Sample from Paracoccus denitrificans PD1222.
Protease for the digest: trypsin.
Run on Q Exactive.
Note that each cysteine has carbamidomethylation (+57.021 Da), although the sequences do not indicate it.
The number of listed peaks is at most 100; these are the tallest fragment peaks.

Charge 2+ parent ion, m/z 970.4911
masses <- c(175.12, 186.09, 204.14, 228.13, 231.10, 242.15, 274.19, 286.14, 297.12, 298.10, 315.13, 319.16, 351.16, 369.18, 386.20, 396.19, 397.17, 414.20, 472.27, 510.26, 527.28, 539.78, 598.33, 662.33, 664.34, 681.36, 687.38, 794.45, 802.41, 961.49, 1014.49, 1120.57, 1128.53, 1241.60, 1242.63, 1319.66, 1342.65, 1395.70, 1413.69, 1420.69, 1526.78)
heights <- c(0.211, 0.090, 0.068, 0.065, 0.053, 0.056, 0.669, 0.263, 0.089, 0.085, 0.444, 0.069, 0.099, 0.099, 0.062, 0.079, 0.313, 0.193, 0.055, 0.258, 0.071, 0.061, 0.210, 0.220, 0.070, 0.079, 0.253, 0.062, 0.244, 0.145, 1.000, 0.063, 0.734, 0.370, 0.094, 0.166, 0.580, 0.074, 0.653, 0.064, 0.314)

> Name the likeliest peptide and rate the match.
1. QGEVLATLNPDDLQGDVR - 99%

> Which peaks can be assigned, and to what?
y9 (1014.49), y10 (1128.53), y2 (274.19), y13 (1413.69), y12 (1342.65), b3 (315.13), y11 (1241.60), y14 (1526.78), b4-NH3 (397.17), internal GEV (286.14), b5-NH3 (510.26), y6 (687.38), y7 (802.41), y1 (175.12), b4 (414.20), precursor-H2O^2+ (961.49), b2 (186.09), b3-H2O (297.12), b3-NH3 (298.10), b4-H2O (396.19), b7-H2O (681.36), y13-H2O (1395.70), b5 (527.28), internal LN (228.13), b11-H2O (1120.57), a4 (386.20), internal LQ (242.15)

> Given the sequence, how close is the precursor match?
That is an error of +1.5 ppm, since the calculated m/z is 970.4896.